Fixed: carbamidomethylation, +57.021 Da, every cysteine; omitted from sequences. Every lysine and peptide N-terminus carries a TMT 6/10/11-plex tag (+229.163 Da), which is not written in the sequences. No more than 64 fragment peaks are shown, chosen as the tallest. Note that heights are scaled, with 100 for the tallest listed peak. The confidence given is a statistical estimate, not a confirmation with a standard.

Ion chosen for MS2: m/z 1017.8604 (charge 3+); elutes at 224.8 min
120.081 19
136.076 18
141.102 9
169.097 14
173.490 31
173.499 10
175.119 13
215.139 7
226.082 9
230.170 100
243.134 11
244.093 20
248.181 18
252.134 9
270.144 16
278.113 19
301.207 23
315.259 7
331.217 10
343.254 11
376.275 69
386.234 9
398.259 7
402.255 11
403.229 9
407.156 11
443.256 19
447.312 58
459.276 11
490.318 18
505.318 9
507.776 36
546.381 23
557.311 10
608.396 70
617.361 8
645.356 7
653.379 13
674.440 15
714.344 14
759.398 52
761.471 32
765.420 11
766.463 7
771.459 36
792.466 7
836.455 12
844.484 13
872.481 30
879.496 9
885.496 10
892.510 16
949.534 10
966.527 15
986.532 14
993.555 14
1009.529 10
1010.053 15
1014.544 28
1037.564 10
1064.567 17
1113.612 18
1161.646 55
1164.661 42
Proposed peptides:
1) APPIYNEVLEFDDGTPATMSQVAK 0.99
Modified residues: only the fixed ones; Calculated mass: 3050.5676 Da; Share of listed intensity explained: 51%; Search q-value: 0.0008; Observed mass: 3050.559 Da
Fragment annotation: immonium F 120.081 | immonium Y 136.076 | tag ion 230.170 | TPA-H2O internal 252.134 | TPA internal 270.144 | b1 301.207 | y1 376.275 | b2 398.259 | YNE internal 407.156 | y2 447.312 | y3 546.381 | b4 608.396 | y4 674.440 | PPIYNE internal 714.344 | y5 761.471 | b5 771.459 | b6 885.496 | y6 892.510 | y7 993.555 | b7 1014.544 | b8 1113.612 | y9 1161.646

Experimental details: The biological material was derived from Sus scrofa domesticus. Conditions of this sample: strain: Large White; material: myocardial tissue. The peptides come from proteins digested with trypsin. Which instrument and fragmentation? Orbitrap Fusion and HCD.